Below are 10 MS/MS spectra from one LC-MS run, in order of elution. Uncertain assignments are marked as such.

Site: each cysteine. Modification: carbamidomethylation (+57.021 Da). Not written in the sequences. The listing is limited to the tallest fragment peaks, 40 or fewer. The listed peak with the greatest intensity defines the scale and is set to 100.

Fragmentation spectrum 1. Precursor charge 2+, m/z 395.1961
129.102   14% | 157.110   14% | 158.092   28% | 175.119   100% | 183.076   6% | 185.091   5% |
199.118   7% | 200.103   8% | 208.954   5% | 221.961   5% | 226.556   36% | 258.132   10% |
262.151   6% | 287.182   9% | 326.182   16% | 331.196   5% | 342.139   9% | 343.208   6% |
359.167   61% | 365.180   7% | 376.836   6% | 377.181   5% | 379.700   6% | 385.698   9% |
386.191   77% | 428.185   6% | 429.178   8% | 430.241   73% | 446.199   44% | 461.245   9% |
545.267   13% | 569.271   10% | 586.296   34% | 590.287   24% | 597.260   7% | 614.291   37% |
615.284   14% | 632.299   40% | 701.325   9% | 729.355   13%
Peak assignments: 175.119 y1, 262.151 y2, 461.245 y4, 590.287 y5, 200.103 b2, 157.110 y1-H2O, 158.092 y1-NH3, 701.325 y6-NH3, 183.076 b2-NH3, 597.260 b6-H2O, 386.191 precursor-H2O++
Peptide call: AQEAQSR
ID confidence: 45%
Other candidates: anything else (prob. 55%)
Measured neutral mass: 788.378 Da
Likely co-fragmented peptide: RSDSPAR/2 at m/z 394.70, with 343.208 y3, 359.167 b3, 430.241 y4, 446.199 b4, 545.267 y5, 614.291 b6, 632.299 y6

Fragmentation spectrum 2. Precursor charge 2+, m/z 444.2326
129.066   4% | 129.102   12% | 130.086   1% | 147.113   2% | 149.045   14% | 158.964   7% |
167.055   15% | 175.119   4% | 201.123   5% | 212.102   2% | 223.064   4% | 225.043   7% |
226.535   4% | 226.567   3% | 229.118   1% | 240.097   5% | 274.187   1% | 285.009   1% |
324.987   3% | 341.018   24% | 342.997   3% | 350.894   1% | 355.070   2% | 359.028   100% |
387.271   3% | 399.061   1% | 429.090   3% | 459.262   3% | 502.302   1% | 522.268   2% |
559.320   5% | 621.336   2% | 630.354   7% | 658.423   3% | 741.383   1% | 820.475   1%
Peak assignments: 175.119 y1, 274.187 y2, 387.271 y3, 502.302 y4, 559.320 y5, 630.354 y6, 741.383 y7-NH3, 240.097 b2-H2O
Peptide call: EQAGDIVR
ID confidence: 90%
Modifications: none
Measured neutral mass: 886.451 Da

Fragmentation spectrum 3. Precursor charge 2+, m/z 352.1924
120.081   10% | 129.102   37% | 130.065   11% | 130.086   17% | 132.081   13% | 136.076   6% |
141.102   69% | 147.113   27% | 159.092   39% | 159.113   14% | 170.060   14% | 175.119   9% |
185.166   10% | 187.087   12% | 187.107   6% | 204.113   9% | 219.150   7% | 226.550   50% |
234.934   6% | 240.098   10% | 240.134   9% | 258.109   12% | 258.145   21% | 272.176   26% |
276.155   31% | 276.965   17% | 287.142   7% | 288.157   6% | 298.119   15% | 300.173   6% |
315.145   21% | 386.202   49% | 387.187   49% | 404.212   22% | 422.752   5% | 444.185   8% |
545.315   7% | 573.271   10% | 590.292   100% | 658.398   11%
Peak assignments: nothing assigned
Peptide call: none found
Measured neutral mass: 702.370 Da

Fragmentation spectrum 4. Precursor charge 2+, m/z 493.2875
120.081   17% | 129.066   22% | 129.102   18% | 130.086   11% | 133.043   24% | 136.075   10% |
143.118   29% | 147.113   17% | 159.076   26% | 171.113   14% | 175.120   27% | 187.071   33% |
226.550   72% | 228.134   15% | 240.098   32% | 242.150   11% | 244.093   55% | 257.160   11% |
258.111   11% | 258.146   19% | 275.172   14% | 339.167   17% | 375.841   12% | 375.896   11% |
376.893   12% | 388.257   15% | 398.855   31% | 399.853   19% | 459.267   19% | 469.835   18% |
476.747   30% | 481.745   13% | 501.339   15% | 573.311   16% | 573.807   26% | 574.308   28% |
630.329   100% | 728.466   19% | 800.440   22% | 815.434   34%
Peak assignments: 147.113 y1, 275.172 y2, 388.257 y3, 501.339 y4, 728.466 y6, 258.111 b2, 129.102 y1-H2O, 130.086 y1-NH3, 257.160 y2-H2O, 258.146 y2-NH3, 240.098 b2-H2O, 339.167 b3-H2O
Peptide call: EQVQILQK
ID confidence: 95%
Modifications: none
Measured neutral mass: 984.560 Da
Likely co-fragmented peptide: DAGLGNGGLGR/2 at m/z 493.75, with 175.120 y1, 187.071 b2, 244.093 b3, 459.267 y5, 573.311 y6, 630.329 y7, 800.440 y9

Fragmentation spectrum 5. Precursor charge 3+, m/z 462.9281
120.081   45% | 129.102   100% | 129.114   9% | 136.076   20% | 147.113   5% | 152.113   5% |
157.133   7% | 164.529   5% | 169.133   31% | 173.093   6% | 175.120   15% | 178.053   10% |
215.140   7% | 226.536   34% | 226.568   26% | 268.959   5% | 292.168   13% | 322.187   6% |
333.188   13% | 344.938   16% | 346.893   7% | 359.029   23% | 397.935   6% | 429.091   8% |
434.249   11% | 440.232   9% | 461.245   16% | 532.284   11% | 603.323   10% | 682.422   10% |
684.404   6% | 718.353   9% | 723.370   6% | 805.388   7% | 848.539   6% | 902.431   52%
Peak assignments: nothing assigned
Peptide call: no reliable match
Measured neutral mass: 1385.762 Da

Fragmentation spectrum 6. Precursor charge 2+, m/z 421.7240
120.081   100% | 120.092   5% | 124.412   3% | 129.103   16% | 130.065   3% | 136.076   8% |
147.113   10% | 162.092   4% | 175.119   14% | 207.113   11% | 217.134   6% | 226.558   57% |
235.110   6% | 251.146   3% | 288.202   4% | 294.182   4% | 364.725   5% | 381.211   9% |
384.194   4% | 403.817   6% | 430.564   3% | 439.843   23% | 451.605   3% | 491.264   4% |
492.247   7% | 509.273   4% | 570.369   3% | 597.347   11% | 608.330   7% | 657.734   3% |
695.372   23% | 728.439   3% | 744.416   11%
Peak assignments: 147.113 y1, 294.182 y2, 381.211 y3, 509.273 y4, 608.330 y5, 695.372 y6, 235.110 b2, 129.103 y1-H2O, 491.264 y4-H2O, 492.247 y4-NH3, 207.113 a2, 120.081 immonium F
Peptide call: FSVQSFK
ID confidence: 95%
Modifications: none
Measured neutral mass: 841.433 Da

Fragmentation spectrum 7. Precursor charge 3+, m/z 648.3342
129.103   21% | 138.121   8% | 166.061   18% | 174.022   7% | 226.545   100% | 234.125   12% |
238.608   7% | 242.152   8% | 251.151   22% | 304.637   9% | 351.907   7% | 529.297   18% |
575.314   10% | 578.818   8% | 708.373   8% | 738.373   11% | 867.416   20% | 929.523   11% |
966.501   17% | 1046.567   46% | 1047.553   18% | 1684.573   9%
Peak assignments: 867.416 y7, 529.297 b5, 738.373 b13-NH3++
Peptide call: KLDATDLRYITSDEFR
ID confidence: 60%
Other candidates: anything else (prob. 40%)
Measured neutral mass: 1941.981 Da

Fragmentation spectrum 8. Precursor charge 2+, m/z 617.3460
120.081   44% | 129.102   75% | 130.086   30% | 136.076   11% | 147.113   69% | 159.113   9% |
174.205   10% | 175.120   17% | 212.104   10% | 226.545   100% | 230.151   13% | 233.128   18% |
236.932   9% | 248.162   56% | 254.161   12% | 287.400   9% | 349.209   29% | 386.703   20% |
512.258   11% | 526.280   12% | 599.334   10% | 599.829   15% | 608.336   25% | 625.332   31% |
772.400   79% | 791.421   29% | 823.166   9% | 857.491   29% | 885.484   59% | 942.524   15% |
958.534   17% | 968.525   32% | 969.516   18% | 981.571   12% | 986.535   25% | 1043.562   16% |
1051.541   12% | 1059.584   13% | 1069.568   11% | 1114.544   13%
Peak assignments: nothing assigned
Peptide call: none found
Measured neutral mass: 1232.677 Da

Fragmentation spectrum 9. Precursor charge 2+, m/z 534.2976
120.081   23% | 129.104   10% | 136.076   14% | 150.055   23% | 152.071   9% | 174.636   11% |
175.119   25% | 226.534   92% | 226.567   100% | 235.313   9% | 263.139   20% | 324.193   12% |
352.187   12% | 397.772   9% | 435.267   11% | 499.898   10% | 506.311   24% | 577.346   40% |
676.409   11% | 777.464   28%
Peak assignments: nothing assigned
Peptide call: no peptide assigned
Measured neutral mass: 1066.581 Da

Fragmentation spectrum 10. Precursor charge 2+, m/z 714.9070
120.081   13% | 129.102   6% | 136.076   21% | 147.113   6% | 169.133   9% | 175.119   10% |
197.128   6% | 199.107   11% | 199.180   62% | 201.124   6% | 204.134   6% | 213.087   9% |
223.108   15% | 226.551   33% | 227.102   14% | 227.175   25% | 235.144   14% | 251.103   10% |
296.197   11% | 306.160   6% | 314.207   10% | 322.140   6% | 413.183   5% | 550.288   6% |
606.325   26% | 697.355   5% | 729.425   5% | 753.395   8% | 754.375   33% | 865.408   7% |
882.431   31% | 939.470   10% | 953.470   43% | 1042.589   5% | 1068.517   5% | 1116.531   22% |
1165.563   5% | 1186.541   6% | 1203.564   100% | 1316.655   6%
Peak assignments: 175.119 y1, 729.425 y7, 1042.589 y10
Peptide call: SSLVEAISGITVPR
ID confidence: 50%
Other candidates: anything else (prob. 50%)
Measured neutral mass: 1427.799 Da
Likely co-fragmented peptide: IISYAQGFMLMR/2 at m/z 715.37, with 227.175 b2, 306.160 y2, 314.207 b3, 550.288 y4, 697.355 y5, 754.375 y6, 882.431 y7, 953.470 y8, 1116.531 y9, 1203.564 y10, 1316.655 y11

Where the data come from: Origin (species): Fomitopsis pinicola. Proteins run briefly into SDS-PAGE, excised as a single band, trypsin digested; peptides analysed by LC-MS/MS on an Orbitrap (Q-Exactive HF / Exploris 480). The peptides come from proteins digested with trypsin. Mass spectrometer used: Orbitrap Exploris 480.